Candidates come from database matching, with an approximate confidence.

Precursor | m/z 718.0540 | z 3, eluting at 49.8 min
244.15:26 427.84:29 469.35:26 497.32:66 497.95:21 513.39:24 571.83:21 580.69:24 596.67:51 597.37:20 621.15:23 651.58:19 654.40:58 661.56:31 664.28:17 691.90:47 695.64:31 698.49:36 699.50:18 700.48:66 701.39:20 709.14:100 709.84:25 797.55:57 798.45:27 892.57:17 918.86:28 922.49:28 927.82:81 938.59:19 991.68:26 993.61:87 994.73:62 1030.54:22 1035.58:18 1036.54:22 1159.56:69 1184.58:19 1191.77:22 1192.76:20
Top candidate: (+57.02)-IKELNNTC(+57.02)EPVVTQPKPK
Chance of being right: 0.85
Not ruled out: none
Formula: C93H158N26O30S; Calculated mass: 2151.1358 Da; Mass error: +2.0 ppm; Matched intensity: 49%; Cleavages seen: 9 of 17; Protein match: Heat shock protein 105 kDa (HSPH1, A0A8C0PBA6); Protein positions: 790-807; Observed mass: 2151.140 Da; Order not fixed by the main ion series: E3-C8, P10-V11, P15-K16, P17-K18
Ions assigned: 244.15: y2 | 469.35: y4 | 497.32: y9^2+ | 513.39: a4 | 580.69: b9^2+ | 597.37: y5 | 661.56: y17^3+ | 698.49: y6 | 699.50: y6 M+1 | 797.55: y7 | 798.45: y7 M+1 | 927.82: y16^2+ | 991.68: y17^2+ | 993.61: y9 | 994.73: y9 M+1 | 1030.54: b8 | 1159.56: b9

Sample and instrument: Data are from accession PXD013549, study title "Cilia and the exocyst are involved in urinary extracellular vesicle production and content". Taxon: Canis lupus familiaris. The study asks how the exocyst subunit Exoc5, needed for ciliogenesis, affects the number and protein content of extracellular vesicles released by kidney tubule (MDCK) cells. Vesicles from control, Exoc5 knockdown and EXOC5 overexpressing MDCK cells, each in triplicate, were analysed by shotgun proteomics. Sample conditions: strain: MDCK; material: extracellular vesicles from conditioned medium; medium: MEM with 5% exosome-depleted FBS; extract: ultracentrifugation pellet, tryptic digest. Proteolysis was carried out with trypsin. Analysis was carried out on LTQ Orbitrap Elite. Expect fragment mass errors of up to 0.5 m/z.